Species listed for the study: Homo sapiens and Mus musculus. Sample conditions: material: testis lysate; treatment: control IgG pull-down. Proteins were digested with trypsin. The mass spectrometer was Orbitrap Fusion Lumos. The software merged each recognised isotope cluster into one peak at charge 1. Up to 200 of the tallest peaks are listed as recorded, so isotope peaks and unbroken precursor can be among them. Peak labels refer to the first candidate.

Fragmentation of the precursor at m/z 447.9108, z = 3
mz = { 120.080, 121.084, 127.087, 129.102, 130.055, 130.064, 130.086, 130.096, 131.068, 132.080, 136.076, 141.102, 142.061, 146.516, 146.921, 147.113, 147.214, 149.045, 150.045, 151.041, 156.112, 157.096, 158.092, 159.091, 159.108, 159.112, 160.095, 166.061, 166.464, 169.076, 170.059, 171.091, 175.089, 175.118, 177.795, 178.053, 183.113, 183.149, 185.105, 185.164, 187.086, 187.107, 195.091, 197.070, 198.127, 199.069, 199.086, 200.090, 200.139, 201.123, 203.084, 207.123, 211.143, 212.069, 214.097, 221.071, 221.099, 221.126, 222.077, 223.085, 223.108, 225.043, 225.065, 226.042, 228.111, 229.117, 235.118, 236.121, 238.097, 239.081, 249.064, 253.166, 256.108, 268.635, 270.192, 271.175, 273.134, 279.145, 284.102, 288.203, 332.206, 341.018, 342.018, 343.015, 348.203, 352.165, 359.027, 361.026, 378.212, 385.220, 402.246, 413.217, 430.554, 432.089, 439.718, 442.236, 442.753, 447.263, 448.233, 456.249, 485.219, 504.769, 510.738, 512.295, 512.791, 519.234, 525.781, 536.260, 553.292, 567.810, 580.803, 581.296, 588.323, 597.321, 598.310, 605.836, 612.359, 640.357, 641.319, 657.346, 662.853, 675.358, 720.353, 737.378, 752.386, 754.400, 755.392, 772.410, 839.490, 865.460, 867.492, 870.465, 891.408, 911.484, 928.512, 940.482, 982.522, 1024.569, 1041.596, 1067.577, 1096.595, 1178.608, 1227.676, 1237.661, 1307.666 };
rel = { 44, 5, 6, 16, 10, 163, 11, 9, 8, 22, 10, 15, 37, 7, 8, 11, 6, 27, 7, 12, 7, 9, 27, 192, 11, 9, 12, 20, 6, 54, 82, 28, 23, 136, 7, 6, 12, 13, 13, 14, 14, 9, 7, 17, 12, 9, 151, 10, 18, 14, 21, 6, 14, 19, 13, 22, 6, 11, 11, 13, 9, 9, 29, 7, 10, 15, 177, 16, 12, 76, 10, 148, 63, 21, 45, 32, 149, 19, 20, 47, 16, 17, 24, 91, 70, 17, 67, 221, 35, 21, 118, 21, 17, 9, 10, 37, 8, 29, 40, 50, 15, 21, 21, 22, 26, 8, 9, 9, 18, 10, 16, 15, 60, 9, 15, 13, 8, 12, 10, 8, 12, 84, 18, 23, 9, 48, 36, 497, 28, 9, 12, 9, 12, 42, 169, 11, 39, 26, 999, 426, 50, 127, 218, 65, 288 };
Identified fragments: [(175.118, "y1 +R"), (288.203, "y2 +L"), (402.246, "y3 +N"), (588.323, "y4 +W"), (675.358, "y5 +S"), (772.410, "y6 +P"), (928.512, "y7 +R"), (1041.596, "y8 +L"), (1227.676, "y9 +W"), (754.400, "b6"), (940.482, "b7 +W"), (158.092, "y1-17"), (270.192, "y2-18"), (271.175, "y2-17"), (385.220, "y3-17"), (657.346, "y5-18"), (911.484, "y7-17"), (456.249, "y7-17(2+)"), (1024.569, "y8-17"), (512.295, "y8-18(2+)"), (512.791, "y8-17(2+)"), (284.102, "b2-17"), (553.292, "b4-17"), (737.378, "b6-17"), (273.134, "a2"), (442.236, "precursor-17(3+)"), (159.091, "imm. W"), (160.095, "imm. W isotope")]
Best hit: NWLRPSWNLR
Certainty: almost certain
Modified residues: none
Theoretical neutral mass: 1340.7102 Da
Share of listed intensity explained: 45%
Backbone bonds with an ion: 9 of 9
Source protein: Proline-rich protein 11 (Prr11, Q8BHE0)